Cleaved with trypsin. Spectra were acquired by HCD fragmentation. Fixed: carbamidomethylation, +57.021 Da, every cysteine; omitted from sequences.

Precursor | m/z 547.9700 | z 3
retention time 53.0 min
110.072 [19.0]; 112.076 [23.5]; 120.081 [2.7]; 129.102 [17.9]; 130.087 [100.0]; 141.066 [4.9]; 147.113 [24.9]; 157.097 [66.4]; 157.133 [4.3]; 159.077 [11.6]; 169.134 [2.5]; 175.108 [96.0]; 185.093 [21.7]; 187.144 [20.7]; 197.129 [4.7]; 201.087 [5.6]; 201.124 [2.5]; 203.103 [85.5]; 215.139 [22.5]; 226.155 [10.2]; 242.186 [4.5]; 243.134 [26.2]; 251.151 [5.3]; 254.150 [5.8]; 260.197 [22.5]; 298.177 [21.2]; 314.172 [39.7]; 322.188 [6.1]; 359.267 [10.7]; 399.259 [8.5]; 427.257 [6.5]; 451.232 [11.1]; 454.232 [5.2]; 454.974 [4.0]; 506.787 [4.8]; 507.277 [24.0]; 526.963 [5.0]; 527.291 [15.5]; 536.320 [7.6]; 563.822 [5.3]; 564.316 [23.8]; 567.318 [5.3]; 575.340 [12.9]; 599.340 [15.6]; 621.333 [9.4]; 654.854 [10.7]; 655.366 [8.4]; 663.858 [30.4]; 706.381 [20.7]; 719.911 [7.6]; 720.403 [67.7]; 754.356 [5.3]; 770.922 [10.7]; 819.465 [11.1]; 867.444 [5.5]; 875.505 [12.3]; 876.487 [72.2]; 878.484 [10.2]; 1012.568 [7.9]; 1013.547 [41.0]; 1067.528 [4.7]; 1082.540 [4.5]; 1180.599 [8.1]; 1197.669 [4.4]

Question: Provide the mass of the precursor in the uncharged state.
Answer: 1640.888 Da, i.e. (m/z − 1.00728) × 3.

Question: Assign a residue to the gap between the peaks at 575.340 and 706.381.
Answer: The match is methionine (M): gap 131.041, residue mass 131.040.

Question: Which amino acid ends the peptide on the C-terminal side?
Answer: Lysine, i.e. K.

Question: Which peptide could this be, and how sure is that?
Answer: {"TTIEAIHGLMSQ(+0.98)VIK": 0.99}

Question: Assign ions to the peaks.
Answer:
147.113 → y1
260.197 → y2
359.267 → y3
575.340 → y5
706.381 → y6
819.465 → y7
876.487 → y8
1013.547 → y9
507.277 → y9²⁺
563.822 → y10²⁺
1197.669 → y11
599.340 → y11²⁺
663.858 → y12²⁺
720.403 → y13²⁺
770.922 → y14²⁺
203.103 → b2
129.102 → y1-H2O
130.087 → y1-NH3
242.186 → y2-H2O
654.854 → y12-H2O²⁺
185.093 → b2-H2O
298.177 → b3-H2O
175.108 → a2
187.144 → internal-TI-CO
197.129 → internal-TI-H2O
201.087 → internal-EA
215.139 → internal-TI
243.134 → internal-IE
251.151 → internal-IH
314.172 → internal-IEA
322.188 → internal-AIH
427.257 → internal-IEAI
451.232 → internal-EAIH
110.072 → imm. H